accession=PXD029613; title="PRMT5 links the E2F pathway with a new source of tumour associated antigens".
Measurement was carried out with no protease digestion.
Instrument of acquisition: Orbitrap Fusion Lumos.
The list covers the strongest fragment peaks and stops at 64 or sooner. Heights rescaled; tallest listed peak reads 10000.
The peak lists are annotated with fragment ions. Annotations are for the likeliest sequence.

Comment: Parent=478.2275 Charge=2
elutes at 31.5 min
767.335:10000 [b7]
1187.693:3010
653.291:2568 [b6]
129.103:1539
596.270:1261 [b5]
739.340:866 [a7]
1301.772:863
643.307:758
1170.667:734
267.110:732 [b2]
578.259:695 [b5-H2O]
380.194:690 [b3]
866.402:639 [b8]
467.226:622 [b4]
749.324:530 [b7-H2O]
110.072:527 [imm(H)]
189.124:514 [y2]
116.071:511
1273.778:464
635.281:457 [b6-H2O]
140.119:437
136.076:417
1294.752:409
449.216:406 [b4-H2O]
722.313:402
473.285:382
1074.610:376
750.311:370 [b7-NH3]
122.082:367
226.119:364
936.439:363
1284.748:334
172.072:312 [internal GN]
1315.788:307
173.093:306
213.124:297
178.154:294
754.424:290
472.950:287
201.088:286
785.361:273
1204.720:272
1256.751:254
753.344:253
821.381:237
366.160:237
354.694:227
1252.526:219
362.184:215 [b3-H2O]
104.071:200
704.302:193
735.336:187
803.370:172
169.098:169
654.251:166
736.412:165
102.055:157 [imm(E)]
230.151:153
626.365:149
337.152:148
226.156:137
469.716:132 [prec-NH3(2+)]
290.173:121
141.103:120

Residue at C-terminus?
That is alanine (A).

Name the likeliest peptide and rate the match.
HEISEGNVA, probability 99%

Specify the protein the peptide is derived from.
SWI/SNF complex subunit SMARCC1 (SMARCC1, Q92922), residues 859 to 867.

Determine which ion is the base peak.
It is b7 at m/z 767.335: the first 7 residues (HEISEGN), charge 1+.